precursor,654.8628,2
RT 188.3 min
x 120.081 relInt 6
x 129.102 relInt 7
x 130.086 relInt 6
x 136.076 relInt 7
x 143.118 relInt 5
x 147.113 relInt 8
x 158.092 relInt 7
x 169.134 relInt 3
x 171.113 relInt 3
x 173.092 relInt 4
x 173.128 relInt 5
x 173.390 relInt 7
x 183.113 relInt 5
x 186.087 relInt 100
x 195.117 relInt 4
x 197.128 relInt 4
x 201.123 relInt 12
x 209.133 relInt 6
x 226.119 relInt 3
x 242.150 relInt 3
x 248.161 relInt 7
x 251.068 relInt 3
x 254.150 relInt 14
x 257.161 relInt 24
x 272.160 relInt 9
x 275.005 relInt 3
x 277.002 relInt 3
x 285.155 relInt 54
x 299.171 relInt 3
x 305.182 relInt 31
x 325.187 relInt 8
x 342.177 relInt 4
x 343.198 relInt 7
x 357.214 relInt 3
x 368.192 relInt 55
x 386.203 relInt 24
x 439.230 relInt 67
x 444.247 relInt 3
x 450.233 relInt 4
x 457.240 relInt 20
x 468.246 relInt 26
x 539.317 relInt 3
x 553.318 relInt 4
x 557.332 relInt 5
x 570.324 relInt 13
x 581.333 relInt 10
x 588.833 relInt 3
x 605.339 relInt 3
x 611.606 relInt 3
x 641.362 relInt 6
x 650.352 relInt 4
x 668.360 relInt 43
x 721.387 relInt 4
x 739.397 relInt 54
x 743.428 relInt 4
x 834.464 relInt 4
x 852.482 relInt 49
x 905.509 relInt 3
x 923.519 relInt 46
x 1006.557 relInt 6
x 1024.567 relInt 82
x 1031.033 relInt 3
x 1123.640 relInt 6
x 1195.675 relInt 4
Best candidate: (carb)-AAVTALASLYGTK
ID confidence: 0.90
Lower-ranked matches: n/a
Theoretical neutral mass: 1307.7085 Da | Precursor error: +1.9 ppm | Intensity explained: 91% | Backbone bonds with an ion: 11 of 12 | Measured neutral mass: 1307.711 Da | Residues whose order the peaks leave open: A1-A2
Fragment annotation:
147.11 → y1
248.16 → y2
305.18 → y3
468.25 → y4
581.33 → y5
668.36 → y6
739.40 → y7
852.48 → y8
923.52 → y9
1024.57 → y10
1123.64 → y11
186.09 → b2
285.16 → b3
386.20 → b4
457.24 → b5
570.32 → b6
641.36 → b7
129.10 → y1-H2O
130.09 → y1-NH3
450.23 → y4-H2O
650.35 → y6-H2O
721.39 → y7-H2O
834.46 → y8-H2O
905.51 → y9-H2O
1006.56 → y10-H2O
553.32 → y11-H2O^2
588.83 → y12-H2O^2
368.19 → b4-H2O
439.23 → b5-H2O
158.09 → a2
257.16 → a3
143.12 → internal AV-CO
171.11 → internal AV
173.09 → internal TA
173.13 → internal VT-CO
183.11 → internal VT-H2O
201.12 → internal VT
254.15 → internal AVT-H2O
272.16 → internal AVT
343.20 → internal AVTA
357.21 → internal TALA
136.08 → Y immonium

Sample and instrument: Sample details: organism: human gut microbiota; material: fecal microbes (stool). Protease used: trypsin. The mass spectrometer used was Orbitrap Fusion, with HCD as the fragmentation method.